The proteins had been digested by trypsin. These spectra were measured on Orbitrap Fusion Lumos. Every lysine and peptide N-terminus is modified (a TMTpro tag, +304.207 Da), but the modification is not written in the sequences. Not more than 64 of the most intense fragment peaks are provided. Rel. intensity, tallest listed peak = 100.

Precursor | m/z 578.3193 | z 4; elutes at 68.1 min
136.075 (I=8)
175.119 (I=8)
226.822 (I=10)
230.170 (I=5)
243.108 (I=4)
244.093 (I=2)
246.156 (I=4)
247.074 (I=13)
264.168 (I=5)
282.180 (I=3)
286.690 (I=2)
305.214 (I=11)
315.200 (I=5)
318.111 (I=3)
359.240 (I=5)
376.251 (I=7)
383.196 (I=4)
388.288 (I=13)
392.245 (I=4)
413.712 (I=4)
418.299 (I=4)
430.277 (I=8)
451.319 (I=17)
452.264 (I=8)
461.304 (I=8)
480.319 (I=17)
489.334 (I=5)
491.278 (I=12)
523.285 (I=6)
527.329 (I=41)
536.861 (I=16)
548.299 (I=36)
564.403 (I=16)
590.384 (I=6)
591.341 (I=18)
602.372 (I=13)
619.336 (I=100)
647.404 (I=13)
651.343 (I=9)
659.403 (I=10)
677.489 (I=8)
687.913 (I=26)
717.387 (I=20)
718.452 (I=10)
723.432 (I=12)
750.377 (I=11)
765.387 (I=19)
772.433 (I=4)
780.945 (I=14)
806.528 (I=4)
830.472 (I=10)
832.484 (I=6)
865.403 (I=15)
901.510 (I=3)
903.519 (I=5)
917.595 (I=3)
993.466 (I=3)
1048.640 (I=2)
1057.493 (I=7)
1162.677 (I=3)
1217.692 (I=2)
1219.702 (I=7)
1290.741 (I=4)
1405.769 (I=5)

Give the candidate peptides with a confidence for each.
* ADGAMDAGNMLKPALAR (prob. 0.99)

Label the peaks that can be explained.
{"175.12": "y1", "243.11": "AGN internal", "244.09": "DGA internal", "246.16": "y2", "247.07": "MD internal", "264.17": "y5^2", "282.18": "PAL internal", "305.21": "intact tag", "318.11": "AMD internal", "359.24": "y3", "376.25": "b1", "430.28": "y4", "480.32": "y6^2", "491.28": "b2", "527.33": "y5", "536.86": "y7^2", "548.30": "b3", "591.34": "a4", "619.34": "b4", "659.40": "y9^2", "687.91": "y10^2", "723.43": "y11^2", "750.38": "b5", "772.43": "y12-NH3^2", "780.95": "y12^2", "865.40": "b6", "993.47": "b8"}
Further peaks fit a co-eluting peptide: LATGANALDTAAAIR (3+, m/z 578.33): b2 489.33, b3 590.38, b4 647.40, y7 717.39, y8 830.47, b6 832.48, y9 901.51, b7 903.52